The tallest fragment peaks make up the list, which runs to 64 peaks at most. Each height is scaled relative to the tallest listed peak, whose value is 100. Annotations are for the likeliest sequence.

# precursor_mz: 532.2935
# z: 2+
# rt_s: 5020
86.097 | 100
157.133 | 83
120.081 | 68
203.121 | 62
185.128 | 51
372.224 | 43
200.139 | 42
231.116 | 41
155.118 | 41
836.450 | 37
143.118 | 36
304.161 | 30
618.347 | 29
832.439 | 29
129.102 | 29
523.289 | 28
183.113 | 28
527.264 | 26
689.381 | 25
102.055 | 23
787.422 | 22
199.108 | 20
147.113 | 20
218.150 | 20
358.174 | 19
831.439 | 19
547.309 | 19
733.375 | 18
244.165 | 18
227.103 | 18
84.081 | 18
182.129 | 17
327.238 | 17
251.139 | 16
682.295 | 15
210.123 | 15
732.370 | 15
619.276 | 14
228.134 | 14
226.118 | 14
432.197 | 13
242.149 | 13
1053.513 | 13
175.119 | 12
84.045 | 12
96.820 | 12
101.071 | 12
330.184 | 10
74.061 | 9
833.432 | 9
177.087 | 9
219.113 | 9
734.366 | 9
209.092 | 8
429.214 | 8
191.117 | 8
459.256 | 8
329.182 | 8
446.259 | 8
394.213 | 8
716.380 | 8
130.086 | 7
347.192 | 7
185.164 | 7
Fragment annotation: 74.061 is imm. T, 84.045 is imm. E-18, 84.081 is imm. K-17, 101.071 is a1, 102.055 is imm. E, 120.081 is imm. F, 129.102 is y1-18, 130.086 is y1-17, 147.113 is y1, 200.139 is a2, 210.123 is b2-18, 218.150 is y2, 228.134 is b2, 329.182 is y3-18, 347.192 is y3, 358.174 is b3-17, 429.214 is b4-17, 446.259 is y4, 459.256 is y9-18(2+), 523.289 is precursor-18(2+), 547.309 is y5, 618.347 is y6, 689.381 is y7, 836.450 is y8
Best match: QVFAATVEAK (prob. 99%)
Chemical formula: C48H78N12O15
Error: +1.4 ppm
Intensity explained: 34%
Bonds covered: 8 of 9
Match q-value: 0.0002
Observed mass: 1062.572 Da
Order taken from the database: Q1-V2

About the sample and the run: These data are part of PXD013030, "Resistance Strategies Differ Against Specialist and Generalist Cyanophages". Sample details: organism: Synechococcus; treatment: uninfected. Digestion was done with trypsin. These are HCD spectra acquired on Q Exactive.